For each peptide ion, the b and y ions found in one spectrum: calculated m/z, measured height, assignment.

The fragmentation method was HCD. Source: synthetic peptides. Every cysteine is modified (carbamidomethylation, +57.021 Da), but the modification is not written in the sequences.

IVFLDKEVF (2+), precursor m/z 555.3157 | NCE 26
166.086 27 y1
213.160 52 b2
265.155 3 y2
360.228 10 b3
423.242 2 b7(2+)
449.239 11 y7(2+)
472.776 1 b8(2+)
473.312 1 b4
498.774 1 y8(2+)
522.292 3 y4
588.339 1 b5
637.319 16 y5
716.434 1 b6
750.403 17 y6
845.477 15 b7
897.472 100 y7
944.545 23 b8
996.540 9 y8

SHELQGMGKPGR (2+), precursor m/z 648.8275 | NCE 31
175.119 10 y1
225.098 100 b2
329.193 69 y3
354.141 82 b3
467.225 25 b4
514.310 19 y5
536.782 12 y10(2+)
595.283 25 b5
605.311 23 y11(2+)
645.350 7 y6
652.305 9 b6
702.372 62 y7
783.345 12 b7
830.430 50 y8
840.367 5 b8
943.514 64 y9
968.462 17 b9
1072.557 71 y10

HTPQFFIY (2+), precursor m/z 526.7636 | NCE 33
182.081 63 y1
232.616 9 b4(2+)
239.114 20 b2
295.165 24 y2
306.150 9 b5(2+)
464.225 58 b4
611.294 100 b5
758.362 57 b6
871.446 7 b7

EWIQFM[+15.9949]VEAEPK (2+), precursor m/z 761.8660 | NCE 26
147.113 6 y1
244.166 64 y2
316.129 67 b2
373.208 8 y3
410.199 4 y7(2+)
429.213 14 b3
444.245 19 y4
547.763 17 y9(2+)
557.272 6 b4
573.288 25 y5
604.305 36 y10(2+)
672.356 22 y6
697.345 8 y11(2+)
819.392 37 y7
851.376 10 b6
966.460 88 y8
1094.519 100 y9
1207.603 53 y10
1279.566 6 b10

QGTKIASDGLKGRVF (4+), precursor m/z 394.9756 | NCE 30
166.086 11 y1
265.155 2 y2
287.135 1 b3
303.690 12 y5(2+)
360.232 4 y6(2+)
386.216 3 b12(3+)
388.742 53 y7(2+)
415.230 2 b4
421.256 2 y3
430.922 4 y12(3+)
438.249 2 b13(3+)
446.256 20 y8(2+)
464.605 1 y13(3+)
471.272 2 b14(3+)
478.277 67 y4
483.612 7 y14(3+)
489.772 66 y9(2+)
525.291 100 y10(2+)
581.833 23 y11(2+)
606.372 46 y5
645.880 3 y12(2+)
719.456 4 y6
776.478 9 y7
891.505 4 y8
978.537 3 y9
1049.574 1 y10

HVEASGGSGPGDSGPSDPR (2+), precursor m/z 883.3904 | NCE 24
175.119 3 y1
237.135 16 b2
272.172 100 y2
366.177 4 b3
437.214 5 b4
524.246 3 b5
581.268 3 b6
638.289 2 b7
715.337 7 y7
725.321 3 b8
782.343 4 b9
1041.460 4 y11
1051.444 9 b12
1128.492 3 y12
1242.535 3 y14
1329.567 3 y15
1400.604 6 y16
1494.609 76 b17
1529.646 15 y17

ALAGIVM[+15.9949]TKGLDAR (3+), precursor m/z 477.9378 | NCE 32
175.119 6 y1
185.128 51 b2
246.156 100 y2
256.166 4 b3
313.187 3 b4
361.183 4 y3
380.719 2 y7(2+)
454.237 15 y8(2+)
474.267 2 y4
503.771 28 y9(2+)
531.289 26 y5
560.313 6 y10(2+)
588.824 32 y11(2+)
624.342 63 y12(2+)
659.383 13 y6
680.884 1 y13(2+)
760.431 25 y7
907.467 14 y8
1006.535 6 y9

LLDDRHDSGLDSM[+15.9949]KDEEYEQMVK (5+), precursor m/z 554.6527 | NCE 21
147.113 14 y1
227.175 6 b2
246.181 9 y2
253.144 5 y4(2+)
317.665 4 y5(2+)
377.222 15 y3
399.197 10 y6(2+)
413.198 5 b11(3+)
433.212 5 b7(2+)
505.280 39 y4
511.558 3 y12(3+)
528.239 2 y8(2+)
533.919 2 b14(3+)
561.781 7 b10(2+)
572.262 5 b15(3+)
615.276 25 b16(3+)
619.294 22 b11(2+)
634.323 28 y5
658.290 100 b17(3+)
662.810 3 b12(2+)
712.644 30 b18(3+)
736.328 6 b13(2+)
755.659 12 b19(3+)
797.386 10 y6
798.345 13 b20(3+)
800.375 2 b14(2+)
986.931 8 b17(2+)